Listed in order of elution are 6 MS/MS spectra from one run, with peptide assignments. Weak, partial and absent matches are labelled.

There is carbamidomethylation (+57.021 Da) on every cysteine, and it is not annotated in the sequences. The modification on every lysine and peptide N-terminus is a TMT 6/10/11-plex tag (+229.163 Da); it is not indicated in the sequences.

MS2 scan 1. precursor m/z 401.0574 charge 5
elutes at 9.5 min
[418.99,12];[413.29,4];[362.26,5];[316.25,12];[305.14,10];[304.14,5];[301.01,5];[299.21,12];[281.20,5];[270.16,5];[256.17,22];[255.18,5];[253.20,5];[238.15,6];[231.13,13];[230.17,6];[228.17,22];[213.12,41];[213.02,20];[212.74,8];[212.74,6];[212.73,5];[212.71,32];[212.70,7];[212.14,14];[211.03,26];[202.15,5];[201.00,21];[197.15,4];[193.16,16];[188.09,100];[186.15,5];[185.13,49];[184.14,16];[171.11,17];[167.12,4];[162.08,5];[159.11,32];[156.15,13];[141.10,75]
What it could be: no confident match

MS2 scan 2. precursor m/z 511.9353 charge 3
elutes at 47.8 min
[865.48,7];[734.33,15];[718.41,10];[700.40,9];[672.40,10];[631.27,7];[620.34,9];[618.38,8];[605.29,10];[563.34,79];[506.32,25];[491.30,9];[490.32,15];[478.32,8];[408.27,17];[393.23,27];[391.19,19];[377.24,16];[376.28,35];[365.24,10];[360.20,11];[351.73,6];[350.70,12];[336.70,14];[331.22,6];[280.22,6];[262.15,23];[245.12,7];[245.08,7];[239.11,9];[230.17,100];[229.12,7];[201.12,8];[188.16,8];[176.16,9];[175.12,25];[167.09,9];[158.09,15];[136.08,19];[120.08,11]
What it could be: no confident match

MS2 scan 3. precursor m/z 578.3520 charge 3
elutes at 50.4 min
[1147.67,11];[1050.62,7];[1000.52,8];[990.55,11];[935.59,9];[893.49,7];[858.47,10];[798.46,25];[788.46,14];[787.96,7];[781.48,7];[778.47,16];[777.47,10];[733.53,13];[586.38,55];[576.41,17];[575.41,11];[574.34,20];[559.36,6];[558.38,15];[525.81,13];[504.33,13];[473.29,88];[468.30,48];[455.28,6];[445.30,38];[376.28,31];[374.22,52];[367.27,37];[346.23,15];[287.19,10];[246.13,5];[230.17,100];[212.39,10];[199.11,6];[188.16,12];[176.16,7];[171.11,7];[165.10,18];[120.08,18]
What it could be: no confident match

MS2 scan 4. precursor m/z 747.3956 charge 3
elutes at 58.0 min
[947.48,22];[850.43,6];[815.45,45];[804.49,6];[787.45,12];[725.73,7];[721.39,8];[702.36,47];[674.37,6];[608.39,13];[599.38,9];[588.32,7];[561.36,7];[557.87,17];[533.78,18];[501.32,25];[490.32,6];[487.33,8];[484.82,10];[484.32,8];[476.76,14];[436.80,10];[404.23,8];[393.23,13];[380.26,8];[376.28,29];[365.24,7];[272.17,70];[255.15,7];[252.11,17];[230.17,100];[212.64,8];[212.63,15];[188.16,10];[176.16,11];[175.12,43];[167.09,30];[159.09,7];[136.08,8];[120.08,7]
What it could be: unidentified

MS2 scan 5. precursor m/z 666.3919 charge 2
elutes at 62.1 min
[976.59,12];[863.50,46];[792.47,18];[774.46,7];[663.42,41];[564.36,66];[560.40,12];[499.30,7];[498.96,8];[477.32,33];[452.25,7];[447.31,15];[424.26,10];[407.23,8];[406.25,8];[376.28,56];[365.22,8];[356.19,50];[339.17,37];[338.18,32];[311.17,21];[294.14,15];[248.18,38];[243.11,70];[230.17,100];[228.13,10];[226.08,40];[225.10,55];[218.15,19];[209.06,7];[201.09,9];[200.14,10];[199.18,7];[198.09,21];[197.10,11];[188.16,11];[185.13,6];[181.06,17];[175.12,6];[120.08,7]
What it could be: not identified

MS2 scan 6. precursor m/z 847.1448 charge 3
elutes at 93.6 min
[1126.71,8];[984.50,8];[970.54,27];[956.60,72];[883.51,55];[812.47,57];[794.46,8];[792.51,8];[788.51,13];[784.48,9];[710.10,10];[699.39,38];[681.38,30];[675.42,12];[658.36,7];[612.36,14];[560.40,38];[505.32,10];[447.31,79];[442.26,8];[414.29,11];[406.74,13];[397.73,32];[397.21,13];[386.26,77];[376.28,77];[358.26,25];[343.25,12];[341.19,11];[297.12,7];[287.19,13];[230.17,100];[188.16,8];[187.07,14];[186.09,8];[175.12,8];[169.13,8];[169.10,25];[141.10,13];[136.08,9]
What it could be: no confident match

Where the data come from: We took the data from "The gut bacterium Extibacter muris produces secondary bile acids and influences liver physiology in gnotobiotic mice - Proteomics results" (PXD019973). The sample was obtained from Mus musculus. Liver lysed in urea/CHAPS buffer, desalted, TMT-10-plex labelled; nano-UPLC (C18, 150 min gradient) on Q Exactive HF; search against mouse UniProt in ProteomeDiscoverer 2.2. The sample: material: liver. Cleaved with trypsin. Spectra were acquired on Q Exactive HF.